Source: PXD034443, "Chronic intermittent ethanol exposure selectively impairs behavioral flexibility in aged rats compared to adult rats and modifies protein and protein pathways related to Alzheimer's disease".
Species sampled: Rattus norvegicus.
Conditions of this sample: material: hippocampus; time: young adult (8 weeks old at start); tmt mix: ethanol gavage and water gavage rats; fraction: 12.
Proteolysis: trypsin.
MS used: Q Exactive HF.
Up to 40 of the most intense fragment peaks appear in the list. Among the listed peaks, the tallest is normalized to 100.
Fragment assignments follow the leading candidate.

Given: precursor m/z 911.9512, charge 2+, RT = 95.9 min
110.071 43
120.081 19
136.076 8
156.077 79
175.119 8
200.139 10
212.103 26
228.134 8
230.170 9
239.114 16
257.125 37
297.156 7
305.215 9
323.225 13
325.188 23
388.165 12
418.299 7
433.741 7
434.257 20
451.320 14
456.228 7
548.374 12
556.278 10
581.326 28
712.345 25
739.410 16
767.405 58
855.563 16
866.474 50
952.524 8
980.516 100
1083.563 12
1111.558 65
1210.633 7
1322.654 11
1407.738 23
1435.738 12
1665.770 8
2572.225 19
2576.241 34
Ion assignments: 156.077 [y1 +H], 257.125 [y2 +T], 388.165 [y3 +M], 712.345 [y6 +PNL], 434.257 [b1 +[+304.2071]-E], 581.326 [b2 +F], 767.405 [b3 +W], 866.474 [b4 +V], 980.516 [b5 +N], 1111.558 [b6 +M], 1322.654 [b8 +PN], 1435.738 [b9 +L], 239.114 [y2-H2O], 739.410 [a3], 952.524 [a5], 1083.563 [a6], 1407.738 [a9], 200.139 [internal NL-CO], 212.103 [internal PN], 228.134 [internal NL], 325.188 [internal PNL], 456.228 [internal MPNL], 110.071 [imm H], 120.081 [imm F], 305.215 [intact tag]
Matches:
#1 [+304.2071]-EFWVNMPNLMTH, probability 99%
Modified residues: a TMTpro tag on the N-terminus; Theoretical neutral mass: 1821.8867 Da; Matched intensity: 80%; Cleavages seen: 10 of 11; Observed mass: 1821.888 Da; Peptide ends: one end was not made by the enzyme